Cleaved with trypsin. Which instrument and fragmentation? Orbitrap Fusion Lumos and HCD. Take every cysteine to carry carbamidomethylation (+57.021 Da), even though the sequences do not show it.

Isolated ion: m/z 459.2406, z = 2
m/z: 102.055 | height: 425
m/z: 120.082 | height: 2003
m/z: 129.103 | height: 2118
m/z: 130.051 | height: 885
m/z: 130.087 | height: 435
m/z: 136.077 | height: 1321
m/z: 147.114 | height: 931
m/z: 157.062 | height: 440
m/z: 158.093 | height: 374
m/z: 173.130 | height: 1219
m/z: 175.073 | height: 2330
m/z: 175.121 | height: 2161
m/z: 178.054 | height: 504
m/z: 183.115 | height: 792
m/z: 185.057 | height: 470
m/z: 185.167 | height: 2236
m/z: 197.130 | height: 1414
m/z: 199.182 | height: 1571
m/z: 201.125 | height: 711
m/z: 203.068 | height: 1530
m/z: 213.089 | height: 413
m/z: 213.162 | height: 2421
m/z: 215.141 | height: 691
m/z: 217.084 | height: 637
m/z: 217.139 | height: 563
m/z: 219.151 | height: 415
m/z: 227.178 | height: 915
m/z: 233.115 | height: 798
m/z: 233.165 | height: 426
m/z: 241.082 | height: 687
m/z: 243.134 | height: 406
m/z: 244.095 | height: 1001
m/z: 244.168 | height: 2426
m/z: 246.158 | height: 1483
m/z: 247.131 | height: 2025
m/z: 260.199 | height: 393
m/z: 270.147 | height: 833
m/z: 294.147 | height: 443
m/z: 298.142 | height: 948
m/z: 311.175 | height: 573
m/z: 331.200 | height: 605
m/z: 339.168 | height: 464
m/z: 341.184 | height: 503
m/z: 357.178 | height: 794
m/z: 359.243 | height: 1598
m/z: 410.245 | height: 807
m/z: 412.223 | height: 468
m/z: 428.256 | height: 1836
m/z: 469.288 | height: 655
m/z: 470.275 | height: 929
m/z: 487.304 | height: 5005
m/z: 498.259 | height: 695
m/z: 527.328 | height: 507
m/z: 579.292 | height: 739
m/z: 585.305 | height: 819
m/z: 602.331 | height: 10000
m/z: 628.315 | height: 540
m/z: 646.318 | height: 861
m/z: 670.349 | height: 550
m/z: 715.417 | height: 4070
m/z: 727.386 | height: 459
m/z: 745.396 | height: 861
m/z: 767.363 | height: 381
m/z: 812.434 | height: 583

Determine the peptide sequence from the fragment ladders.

Converting the precursor at m/z 459.2406 (2+) to neutral mass gives 916.467 Da.

Take water plus a proton (19.018) as the start and read the y series from the C-terminus:
y1 175.121: +156.103 = R
y2 246.158: +71.037 = A
y3 359.243: +113.085 = L/I
y4 487.304: +128.061 = Q
y5 602.331: +115.027 = D
y6 715.417: +113.086 = L/I
Remaining mass between the last y ion and MH+: 202.06 = a gap that fits D + S (order open)

These singly charged ions give only part of the sequence: [202.06]LDQLAR. Read L as L or I.

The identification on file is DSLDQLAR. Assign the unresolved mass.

202.06: DS, 202.059 by calculation
The peptide's calculated mass is 916.461 Da.

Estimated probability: 99%
Peak annotations: 175.121 = y1; 246.158 = y2; 359.243 = y3; 487.304 = y4; 602.331 = y5; 715.417 = y6; 203.068 = b2; 158.093 = y1-NH3; 470.275 = y4-NH3; 585.305 = y5-NH3; 185.057 = b2-H2O; 298.142 = b3-H2O; 175.073 = a2; 173.130 = SL-CO internal; 183.115 = SL-H2O internal; 201.125 = SL internal; 244.095 = DQ internal; 357.178 = LDQ internal